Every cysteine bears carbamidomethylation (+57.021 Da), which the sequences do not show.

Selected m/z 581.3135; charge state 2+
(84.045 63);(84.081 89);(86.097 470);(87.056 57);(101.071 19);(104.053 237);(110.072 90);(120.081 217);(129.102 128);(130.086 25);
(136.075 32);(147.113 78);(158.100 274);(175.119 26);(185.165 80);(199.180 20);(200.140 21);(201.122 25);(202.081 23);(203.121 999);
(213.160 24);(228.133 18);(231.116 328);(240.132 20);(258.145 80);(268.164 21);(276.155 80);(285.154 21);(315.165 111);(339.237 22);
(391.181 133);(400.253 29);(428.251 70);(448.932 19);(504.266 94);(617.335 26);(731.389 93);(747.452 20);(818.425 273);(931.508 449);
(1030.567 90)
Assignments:
imm(E-H2O): 84.045
imm(K-NH3): 84.081
imm(L/I): 86.097
imm(N): 87.056
imm(M): 104.053
y1-H2O: 129.102
y1-NH3: 130.086
y1: 147.113
int(VL-CO): 185.165
int(NL-CO): 200.140
int(LS): 201.122
int(SN): 202.081
a2: 203.121
int(VL): 213.160
int(NL): 228.133
b2: 231.116
y2-H2O: 258.145
y2: 276.155
int(LSN): 315.165
y3: 391.181
int(LSNL): 428.251
y4: 504.266
y6: 731.389
y7: 818.425
y8: 931.508
y9: 1030.567
Best hit: MVLSNLLDEK 99%
PTMs: none; Elemental formula: C50H88N12O17S; Explained intensity: 83%; Backbone bonds with an ion: 8 of 9; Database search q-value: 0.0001; Protein: Glideosome-associated connector (PBANKA_1137800, A0A509APX7); Protein's organism: Plasmodium berghei

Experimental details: Cleaved with trypsin. Analysis was carried out on Q Exactive Plus.